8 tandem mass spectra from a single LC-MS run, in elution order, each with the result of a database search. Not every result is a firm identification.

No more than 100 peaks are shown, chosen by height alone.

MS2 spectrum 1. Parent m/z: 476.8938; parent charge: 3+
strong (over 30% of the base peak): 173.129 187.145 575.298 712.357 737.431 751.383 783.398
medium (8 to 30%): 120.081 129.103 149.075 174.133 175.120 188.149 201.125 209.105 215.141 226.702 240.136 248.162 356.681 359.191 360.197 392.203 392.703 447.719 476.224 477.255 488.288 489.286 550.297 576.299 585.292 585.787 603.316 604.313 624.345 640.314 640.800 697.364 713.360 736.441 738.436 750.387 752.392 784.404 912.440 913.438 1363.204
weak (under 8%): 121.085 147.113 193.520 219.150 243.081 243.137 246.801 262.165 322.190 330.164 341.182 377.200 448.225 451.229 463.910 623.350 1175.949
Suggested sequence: MQGSLEAHVN[Ammonia-loss]GFR (70%)
Peak annotations: 175.120 is y1, 322.190 is y2, 575.298 is y5, 712.357 is y6, 356.681 is y6^2, 783.398 is y7, 392.203 is y7^2, 912.440 is y8, 585.292 is y11^2, 447.719 is y8-H2O^2, 640.314 is y12-H2O^2, 640.800 is y12-NH3^2, 243.081 is b2-NH3, 120.081 is imm(F), 121.085 is imm(F) isotope, 392.703 is y7^2 isotope, 576.299 is y5 isotope, 713.360 is y6 isotope, 784.404 is y7 isotope, 913.438 is y8 isotope

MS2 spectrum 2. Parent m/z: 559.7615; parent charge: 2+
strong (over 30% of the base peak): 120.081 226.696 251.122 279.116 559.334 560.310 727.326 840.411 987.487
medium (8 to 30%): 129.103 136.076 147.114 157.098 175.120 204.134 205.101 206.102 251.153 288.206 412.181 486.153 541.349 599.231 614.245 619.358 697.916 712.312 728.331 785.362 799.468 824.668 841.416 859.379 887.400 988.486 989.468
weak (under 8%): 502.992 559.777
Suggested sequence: MFILSDGEGK and a sodium ion in place of a proton (+21.982 Da), position not fixed by the fragments (90%)
Protein match: Replication protein A 14 kDa subunit (RPA3, P35244)
Peak annotations: 147.114 is y1, 204.134 is y2, 412.181 is y4, 614.245 is y6, 727.326 is y7, 840.411 is y8, 987.487 is y9, 279.116 is b2, 129.103 is y1-H2O, 251.122 is a2, 120.081 is imm(F), 728.331 is y7 isotope, 841.416 is y8 isotope, 988.486 is y9 isotope

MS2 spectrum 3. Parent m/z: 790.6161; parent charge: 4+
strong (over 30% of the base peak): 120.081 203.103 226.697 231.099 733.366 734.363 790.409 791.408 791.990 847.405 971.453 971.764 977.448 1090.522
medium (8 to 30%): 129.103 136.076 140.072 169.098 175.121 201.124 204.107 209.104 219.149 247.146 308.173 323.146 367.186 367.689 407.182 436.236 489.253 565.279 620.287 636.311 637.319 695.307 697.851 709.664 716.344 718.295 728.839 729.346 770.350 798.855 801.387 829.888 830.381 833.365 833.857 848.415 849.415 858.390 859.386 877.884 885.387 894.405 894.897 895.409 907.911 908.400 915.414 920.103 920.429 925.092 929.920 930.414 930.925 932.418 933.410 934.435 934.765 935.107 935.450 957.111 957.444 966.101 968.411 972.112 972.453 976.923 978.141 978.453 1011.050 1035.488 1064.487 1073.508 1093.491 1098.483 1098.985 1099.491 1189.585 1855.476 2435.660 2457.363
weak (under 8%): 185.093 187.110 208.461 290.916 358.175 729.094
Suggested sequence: TEQGGAHFSVSSLAEGSVTSVGSVNPAENFR + a potassium ion in place of a proton (+37.956 Da) (site open) (40%)
Peak annotations: 175.121 is y1, 436.236 is y3, 565.279 is y4, 636.311 is y5, 733.366 is y6, 367.186 is y6^2, 847.405 is y7, 1090.522 is y10, 1189.585 is y11, 894.405 is y17^2, 929.920 is y18^2, 1073.508 is y21^2, 934.435 is y28^3, 231.099 is b2, 915.414 is b9, 798.855 is b16^2, 716.344 is y6-NH3, 358.175 is y6-H2O^2, 830.381 is y7-NH3, 885.387 is y17-H2O^2, 977.448 is y19-H2O^2, 1064.487 is y21-H2O^2, 833.365 is b17-H2O^2, 833.857 is b17-NH3^2, 933.410 is b19-H2O^2, 976.923 is b20-H2O^2, 1098.483 is b23-H2O^2, 203.103 is a2, 169.098 is int. PA, 187.110 is int. SV, 201.124 is int. SL, 209.104 is int. AH, 323.146 is int. GGAH, 120.081 is imm(F), 204.107 is a2 isotope, 367.689 is y6^2 isotope, 637.319 is y5 isotope, 734.363 is y6 isotope, 848.415 is y7 isotope, 849.415 is y7 2nd isotope, 930.414 is y18^2 isotope, 934.765 is y28^3 isotope, 935.107 is y28^3 2nd isotope, 935.450 is y28^3 3rd isotope, 1098.985 is b23-H2O^2 isotope, 1099.491 is b23-H2O^2 2nd isotope

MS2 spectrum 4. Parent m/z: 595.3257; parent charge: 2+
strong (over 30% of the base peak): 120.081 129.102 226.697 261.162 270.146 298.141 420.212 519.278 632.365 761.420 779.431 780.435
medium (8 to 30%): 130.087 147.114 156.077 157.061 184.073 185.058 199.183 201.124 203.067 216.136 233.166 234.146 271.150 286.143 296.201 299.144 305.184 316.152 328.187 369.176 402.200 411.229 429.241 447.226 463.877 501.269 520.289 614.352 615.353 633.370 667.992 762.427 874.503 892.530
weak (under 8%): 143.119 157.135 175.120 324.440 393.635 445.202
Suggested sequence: DSLIFLVD[Dehydrated]ASK (60%)
Peak annotations: 147.114 is y1, 234.146 is y2, 305.184 is y3, 402.200 is y4, 501.269 is y5, 614.352 is y6, 761.420 is y7, 874.503 is y8, 203.067 is b2, 316.152 is b3, 429.241 is b4, 129.102 is y1-H2O, 130.087 is y1-NH3, 216.136 is y2-H2O, 185.058 is b2-H2O, 298.141 is b3-H2O, 411.229 is b4-H2O, 201.124 is int. SL, 233.166 is int. IF-CO, 261.162 is int. IF, 120.081 is imm(F), 299.144 is b3-H2O isotope, 615.353 is y6 isotope, 762.427 is y7 isotope

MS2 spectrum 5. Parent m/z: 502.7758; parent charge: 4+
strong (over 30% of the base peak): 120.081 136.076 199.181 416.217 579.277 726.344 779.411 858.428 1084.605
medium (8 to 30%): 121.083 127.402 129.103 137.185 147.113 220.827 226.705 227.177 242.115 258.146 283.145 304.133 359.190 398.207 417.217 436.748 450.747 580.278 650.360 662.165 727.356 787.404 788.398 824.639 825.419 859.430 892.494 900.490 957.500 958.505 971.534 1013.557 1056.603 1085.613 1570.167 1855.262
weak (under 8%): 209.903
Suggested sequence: IISSDRDLLAVVFYGT[Dehydrated]EK (65%); else IISSDRDLLAVVFYGTE[Dehydrated]K (25%)
The fragments leave the site open.
Protein match: X-ray repair cross-complementing protein 6 (XRCC6, P12956)
Peak annotations (top candidate): 147.113 is y1, 359.190 is y3, 416.217 is y4, 579.277 is y5, 726.344 is y6, 825.419 is y7, 227.177 is b2, 787.404 is b7, 900.490 is b8, 450.747 is b8^2, 1013.557 is b9, 1084.605 is b10, 129.103 is y1-H2O, 258.146 is y2-H2O, 398.207 is y4-H2O, 199.181 is a2, 304.133 is int. YGT[Dehydrated], 120.081 is imm(F), 136.076 is imm(Y), 121.083 is imm(F) isotope, 417.217 is y4 isotope, 580.278 is y5 isotope, 1085.613 is b10 isotope

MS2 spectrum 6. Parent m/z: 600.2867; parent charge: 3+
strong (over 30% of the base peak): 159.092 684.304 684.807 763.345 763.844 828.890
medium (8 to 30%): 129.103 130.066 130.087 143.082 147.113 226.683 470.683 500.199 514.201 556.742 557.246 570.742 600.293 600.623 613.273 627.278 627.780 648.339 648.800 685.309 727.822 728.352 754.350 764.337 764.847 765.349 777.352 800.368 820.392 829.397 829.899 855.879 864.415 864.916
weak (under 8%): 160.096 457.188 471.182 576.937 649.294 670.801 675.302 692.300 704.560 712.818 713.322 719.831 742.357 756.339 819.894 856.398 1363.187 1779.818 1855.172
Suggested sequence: AASNC[Carbamidomethyl]GIVESILNWVK with a calcium ion in place of two protons (+37.947 Da); the site is not settled (40%)
Peak annotations: 147.113 is y1, 648.339 is y11^2, 728.352 is y12^2, 828.890 is y14^2, 864.415 is y15^2, 143.082 is b2, 129.103 is y1-H2O, 130.087 is y1-NH3, 719.831 is y12-NH3^2, 819.894 is y14-H2O^2, 820.392 is y14-NH3^2, 756.339 is b8-NH3, 600.293 is prec^3, 159.092 is imm(W), 160.096 is imm(W) isotope, 600.623 is prec^3 isotope, 829.397 is y14^2 isotope, 829.899 is y14^2 2nd isotope, 864.916 is y15^2 isotope

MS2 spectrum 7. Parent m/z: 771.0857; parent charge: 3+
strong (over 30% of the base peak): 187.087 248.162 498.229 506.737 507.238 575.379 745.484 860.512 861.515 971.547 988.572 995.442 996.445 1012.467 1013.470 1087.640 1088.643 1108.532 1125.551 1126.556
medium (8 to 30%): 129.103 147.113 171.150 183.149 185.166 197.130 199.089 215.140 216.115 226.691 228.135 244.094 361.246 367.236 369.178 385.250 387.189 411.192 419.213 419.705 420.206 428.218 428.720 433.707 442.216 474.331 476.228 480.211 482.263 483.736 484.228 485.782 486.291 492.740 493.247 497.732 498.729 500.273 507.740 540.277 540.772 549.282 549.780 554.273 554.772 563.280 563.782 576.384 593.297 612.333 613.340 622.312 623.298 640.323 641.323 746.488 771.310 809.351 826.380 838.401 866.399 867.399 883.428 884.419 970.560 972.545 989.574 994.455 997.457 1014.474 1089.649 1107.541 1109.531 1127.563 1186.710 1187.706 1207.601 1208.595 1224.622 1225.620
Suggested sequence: unidentified

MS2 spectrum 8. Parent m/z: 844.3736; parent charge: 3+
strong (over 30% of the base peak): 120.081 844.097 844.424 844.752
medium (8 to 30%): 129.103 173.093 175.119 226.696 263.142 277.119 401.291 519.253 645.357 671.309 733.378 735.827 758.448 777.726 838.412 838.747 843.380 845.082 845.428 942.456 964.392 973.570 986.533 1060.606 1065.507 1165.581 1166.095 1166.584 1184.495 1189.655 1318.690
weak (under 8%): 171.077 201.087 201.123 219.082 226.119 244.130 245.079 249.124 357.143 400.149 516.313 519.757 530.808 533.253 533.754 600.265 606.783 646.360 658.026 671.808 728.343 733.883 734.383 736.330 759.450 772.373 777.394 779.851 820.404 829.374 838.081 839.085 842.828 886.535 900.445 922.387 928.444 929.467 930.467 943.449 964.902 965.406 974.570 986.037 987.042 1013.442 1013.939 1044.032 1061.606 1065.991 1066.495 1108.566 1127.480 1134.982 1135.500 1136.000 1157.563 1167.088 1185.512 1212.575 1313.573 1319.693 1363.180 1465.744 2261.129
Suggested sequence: DKPSGDTAAVFEEGGDVDDLLDMI + a sodium ion in place of a proton (+21.982 Da) (site open) (40%)
Peak annotations: 263.142 is y2, 400.149 is y3, 1127.480 is y10, 1184.495 is y11, 1313.573 is y12, 244.130 is b2, 600.265 is b6, 942.456 is b10, 1066.495 is b21^2, 1134.982 is b22^2, 226.119 is b2-H2O, 779.851 is b16-H2O^2, 829.374 is b17-H2O^2, 120.081 is imm(F)

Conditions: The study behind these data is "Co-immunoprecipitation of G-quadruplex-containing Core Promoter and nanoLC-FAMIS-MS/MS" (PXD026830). The sample material stems from Homo sapiens. The study asks how G-quadruplex structures in core promoter DNA influence transcription by identifying nuclear proteins that bind a biotin-labeled G4-forming core promoter DNA. Pull-downs with HEK293T nuclear extract were done with or without the G4-stabilizing ligand TMPyP4 (20 µM). Proteolytic enzyme: trypsin. The fragmentation method was HCD, and the measurements were made on Orbitrap Exploris 480.